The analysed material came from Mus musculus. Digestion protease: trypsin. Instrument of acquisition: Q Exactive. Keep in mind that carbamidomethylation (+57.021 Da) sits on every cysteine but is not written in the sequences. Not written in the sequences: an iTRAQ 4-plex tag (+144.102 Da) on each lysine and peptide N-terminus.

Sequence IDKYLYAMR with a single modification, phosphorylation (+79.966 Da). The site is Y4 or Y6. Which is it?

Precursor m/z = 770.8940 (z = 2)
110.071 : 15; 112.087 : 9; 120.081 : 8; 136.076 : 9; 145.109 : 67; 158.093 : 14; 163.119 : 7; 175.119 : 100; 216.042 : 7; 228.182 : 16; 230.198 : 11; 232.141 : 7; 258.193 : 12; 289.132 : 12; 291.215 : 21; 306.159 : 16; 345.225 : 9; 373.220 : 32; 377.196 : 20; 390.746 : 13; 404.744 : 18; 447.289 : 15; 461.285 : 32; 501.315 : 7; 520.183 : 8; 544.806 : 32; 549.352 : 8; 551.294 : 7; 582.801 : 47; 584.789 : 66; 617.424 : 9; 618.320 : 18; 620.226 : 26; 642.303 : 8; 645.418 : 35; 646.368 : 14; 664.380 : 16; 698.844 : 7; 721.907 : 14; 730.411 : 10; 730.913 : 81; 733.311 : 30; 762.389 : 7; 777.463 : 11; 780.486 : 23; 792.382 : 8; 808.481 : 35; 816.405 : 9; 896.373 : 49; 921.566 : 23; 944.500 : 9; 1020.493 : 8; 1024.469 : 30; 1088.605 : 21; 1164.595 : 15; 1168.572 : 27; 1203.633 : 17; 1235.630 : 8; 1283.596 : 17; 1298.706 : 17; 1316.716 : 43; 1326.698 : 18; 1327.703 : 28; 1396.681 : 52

Result: site Y6, IDKYLY[+79.9663]AMR. Looking at b5^2 at 461.285, y5 at 733.311 and b4 at 808.481, the match is with Y6, not with Y4.

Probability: 0.99
Identified fragments:
175.119 y1
306.159 y2
377.196 y3
620.226 y4
733.311 y5
896.373 y6
1168.572 y7
584.789 y7^2
1283.596 y8
642.303 y8^2
258.193 b1
373.220 b2
645.418 b3
808.481 b4
404.744 b4^2
921.566 b5
461.285 b5^2
1164.595 b6
582.801 b6^2
1235.630 b7
618.320 b7^2
158.093 y1-17
289.132 y2-17
230.198 a1
345.225 a2
617.424 a3
780.486 a4
721.907 p-98^2
762.389 p-17^2
520.183 internal-YLY[+79.9663]
549.352 internal-KYL
551.294 internal-DKY
664.380 internal-DKYL
792.382 internal-KYLY[+79.9663]
112.087 imm R-17
136.076 imm Y
216.042 imm Y(ph)
145.109 whole tag